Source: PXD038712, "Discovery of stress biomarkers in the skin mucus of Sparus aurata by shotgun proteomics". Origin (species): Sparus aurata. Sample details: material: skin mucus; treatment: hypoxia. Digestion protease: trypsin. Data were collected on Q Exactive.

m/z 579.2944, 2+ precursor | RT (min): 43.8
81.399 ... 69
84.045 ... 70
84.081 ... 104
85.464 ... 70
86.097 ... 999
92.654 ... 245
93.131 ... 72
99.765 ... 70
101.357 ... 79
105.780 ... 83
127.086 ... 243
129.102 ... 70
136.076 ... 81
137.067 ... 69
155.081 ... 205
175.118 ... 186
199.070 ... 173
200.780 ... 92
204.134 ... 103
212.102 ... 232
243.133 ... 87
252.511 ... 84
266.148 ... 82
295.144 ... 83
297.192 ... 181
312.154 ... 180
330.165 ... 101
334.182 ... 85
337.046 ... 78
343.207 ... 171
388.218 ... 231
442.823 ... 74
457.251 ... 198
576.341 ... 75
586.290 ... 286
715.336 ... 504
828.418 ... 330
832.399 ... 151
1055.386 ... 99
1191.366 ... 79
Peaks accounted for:
175.118 → y1+ +R
343.207 → y3+ +PA
457.251 → y4+ +N
586.290 → y5+ +E
715.336 → y6+ +E
828.418 → y7+ +L
330.165 → b3+ +ESI
199.070 → b2-H2O+
312.154 → b3-H2O+
212.102 → int. NP
243.133 → int. LE
84.045 → imm(E-H2O)
86.097 → imm(L/I)
Sequences that fit:
* ESILEENPAR (99%)
Mods: none
Calculated mass: 1156.5724 Da
Precursor error: +1.6 ppm
Backbone bonds with an ion: 6 of 9
Measured neutral mass: 1156.574 Da
Order taken from the database: E1-I3, P8-A9